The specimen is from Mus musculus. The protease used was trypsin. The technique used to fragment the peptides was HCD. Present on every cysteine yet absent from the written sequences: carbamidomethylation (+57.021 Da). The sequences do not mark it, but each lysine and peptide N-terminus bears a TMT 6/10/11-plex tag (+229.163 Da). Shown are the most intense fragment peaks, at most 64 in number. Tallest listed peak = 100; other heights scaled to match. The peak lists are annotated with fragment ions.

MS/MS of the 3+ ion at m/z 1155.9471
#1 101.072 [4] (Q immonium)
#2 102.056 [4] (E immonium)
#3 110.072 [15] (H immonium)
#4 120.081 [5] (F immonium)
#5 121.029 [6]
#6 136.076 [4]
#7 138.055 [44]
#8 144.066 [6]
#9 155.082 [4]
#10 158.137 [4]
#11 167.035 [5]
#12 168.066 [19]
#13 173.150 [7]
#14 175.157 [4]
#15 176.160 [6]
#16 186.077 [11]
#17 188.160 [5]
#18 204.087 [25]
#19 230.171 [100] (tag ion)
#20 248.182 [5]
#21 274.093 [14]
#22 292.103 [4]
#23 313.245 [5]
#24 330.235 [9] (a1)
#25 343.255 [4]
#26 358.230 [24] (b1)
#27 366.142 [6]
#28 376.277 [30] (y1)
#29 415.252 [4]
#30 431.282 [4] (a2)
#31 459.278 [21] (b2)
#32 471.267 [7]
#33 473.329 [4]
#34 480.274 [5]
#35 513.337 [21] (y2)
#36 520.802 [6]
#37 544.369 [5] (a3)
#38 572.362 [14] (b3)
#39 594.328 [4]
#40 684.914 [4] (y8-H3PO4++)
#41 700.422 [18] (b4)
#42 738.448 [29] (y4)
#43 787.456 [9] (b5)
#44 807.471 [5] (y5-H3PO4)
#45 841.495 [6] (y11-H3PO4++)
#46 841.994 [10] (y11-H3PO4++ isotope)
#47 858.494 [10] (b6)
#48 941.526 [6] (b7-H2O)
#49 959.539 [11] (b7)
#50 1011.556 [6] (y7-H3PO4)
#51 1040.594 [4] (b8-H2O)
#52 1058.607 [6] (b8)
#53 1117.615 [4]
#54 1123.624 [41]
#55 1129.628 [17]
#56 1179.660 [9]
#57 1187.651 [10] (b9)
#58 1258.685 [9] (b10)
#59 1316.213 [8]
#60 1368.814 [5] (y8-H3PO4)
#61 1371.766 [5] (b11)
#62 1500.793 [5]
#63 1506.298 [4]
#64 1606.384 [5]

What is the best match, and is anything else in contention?
* QTLQSATVEAIEADEAIKGFS[+79.9663]PQHK: 99%

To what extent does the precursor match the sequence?
Error in ppm: +1.0 (calculated m/z 1155.9460).

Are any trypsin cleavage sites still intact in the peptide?
The enzyme failed to cut after K18, giving a count of 1.